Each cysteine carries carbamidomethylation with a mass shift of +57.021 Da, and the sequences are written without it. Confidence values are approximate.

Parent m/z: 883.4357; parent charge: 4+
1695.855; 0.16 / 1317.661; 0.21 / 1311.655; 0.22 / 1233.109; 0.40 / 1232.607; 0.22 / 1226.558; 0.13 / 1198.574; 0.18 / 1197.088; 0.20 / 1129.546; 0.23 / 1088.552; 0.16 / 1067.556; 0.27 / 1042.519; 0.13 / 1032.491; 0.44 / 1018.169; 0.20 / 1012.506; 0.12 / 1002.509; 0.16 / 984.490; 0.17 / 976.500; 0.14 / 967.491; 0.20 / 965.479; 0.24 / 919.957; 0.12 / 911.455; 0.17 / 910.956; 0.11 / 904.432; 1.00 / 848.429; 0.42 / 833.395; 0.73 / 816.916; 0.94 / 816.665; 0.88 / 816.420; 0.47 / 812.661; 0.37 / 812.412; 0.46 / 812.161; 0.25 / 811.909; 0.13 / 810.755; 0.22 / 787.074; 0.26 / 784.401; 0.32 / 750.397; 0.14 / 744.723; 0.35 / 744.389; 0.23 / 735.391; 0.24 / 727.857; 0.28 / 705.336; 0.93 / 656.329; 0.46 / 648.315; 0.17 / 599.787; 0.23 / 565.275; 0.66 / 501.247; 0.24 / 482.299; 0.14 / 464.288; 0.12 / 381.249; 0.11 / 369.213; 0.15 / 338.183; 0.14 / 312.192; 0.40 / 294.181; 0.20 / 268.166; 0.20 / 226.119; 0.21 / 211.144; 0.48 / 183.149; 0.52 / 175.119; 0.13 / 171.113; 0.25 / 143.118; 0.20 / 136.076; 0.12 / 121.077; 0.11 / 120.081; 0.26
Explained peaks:
175.119,y1 +R
338.183,y2 +Y
501.247,y3 +Y
648.315,y4 +F
705.336,y5 +G
833.395,y6 +Q
904.432,y7 +A
1032.491,y8 +Q
1129.546,y9 +P
565.275,y9^2+
171.113,b2 +VA
268.166,b3 +P
381.249,b4 +L
482.299,b5 +T
1198.574,y10-H3PO4
599.787,y10-H3PO4^2+
1311.655,y11-H3PO4
656.329,y11-H3PO4^2+
1695.855,y15-H3PO4
848.429,y15-H3PO4^2+
1197.088,y22-H3PO4^2+
1232.607,y23-H3PO4^2+
1317.661,y25-H3PO4^2+
464.288,b5-H2O
143.118,a2
183.149,internal PL-CO
211.144,internal PL
226.119,internal PQ
294.181,internal PLT-H2O
312.192,internal PLT
369.213,internal PLTG
120.081,imm(F)
136.076,imm(Y)
1233.109,y23-H3PO4^2+ M+1
Suggested sequence: VAPLTGPYGLAGDFAGHLPSSILS[+79.9663]PQAQGFYYR, probability 0.99
Modifications: phosphorylation on S24; Chemical formula: C161H237N40O48P; Precursor mass error: +1.9 ppm; Matched intensity: 57%; Bond coverage: 13 of 32; Order not fixed by the main ion series: V1-A2, G6-S24

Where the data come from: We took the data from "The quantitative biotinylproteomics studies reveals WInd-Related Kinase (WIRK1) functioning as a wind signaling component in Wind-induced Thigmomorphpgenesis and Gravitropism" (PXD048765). The biological material was derived from Arabidopsis thaliana. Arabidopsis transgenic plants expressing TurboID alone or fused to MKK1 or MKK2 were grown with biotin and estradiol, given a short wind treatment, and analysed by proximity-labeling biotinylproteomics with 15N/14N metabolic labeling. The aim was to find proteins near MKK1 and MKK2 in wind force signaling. Recorded for this sample: material: aerial parts; treatment: wind 4 m/s for 5 min; genotype: MKK1-TurboID transgenic. The instrument in this experiment was Orbitrap Fusion Lumos.